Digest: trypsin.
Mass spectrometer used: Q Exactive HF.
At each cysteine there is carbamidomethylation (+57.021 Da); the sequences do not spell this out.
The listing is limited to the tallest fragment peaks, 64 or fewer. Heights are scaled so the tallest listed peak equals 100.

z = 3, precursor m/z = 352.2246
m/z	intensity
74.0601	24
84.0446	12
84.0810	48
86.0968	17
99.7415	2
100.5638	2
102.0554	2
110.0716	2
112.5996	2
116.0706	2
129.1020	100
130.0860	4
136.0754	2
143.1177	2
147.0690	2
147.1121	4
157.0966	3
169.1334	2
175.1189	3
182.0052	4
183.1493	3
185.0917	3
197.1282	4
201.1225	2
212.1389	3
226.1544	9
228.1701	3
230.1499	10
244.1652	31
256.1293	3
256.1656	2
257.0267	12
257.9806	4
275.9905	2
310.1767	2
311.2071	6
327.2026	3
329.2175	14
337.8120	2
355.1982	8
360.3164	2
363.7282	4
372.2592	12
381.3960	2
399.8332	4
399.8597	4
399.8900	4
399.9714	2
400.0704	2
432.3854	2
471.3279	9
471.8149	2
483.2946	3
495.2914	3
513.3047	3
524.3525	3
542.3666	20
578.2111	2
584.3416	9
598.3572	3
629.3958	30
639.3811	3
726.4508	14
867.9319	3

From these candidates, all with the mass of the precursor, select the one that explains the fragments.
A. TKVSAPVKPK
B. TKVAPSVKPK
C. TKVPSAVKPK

C, i.e. TKVPSAVKPK.

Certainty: 99%
Assigned peaks: [(147.11, "y1 +K"), (74.06, "y1++"), (244.17, "y2 +P"), (372.26, "y3 +K"), (471.33, "y4 +V"), (542.37, "y5 +A"), (629.40, "y6 +S"), (726.45, "y7 +P"), (363.73, "y7++"), (230.15, "b2 +TK"), (329.22, "b3 +V"), (513.30, "b5 +PS"), (584.34, "b6 +A"), (129.10, "y1-H2O"), (130.09, "y1-NH3"), (226.15, "y2-H2O"), (212.14, "b2-H2O"), (311.21, "b3-H2O"), (495.29, "b5-H2O"), (256.13, "internal PSA"), (355.20, "internal VPSA"), (483.29, "internal PSAVK"), (84.08, "immonium K-NH3")]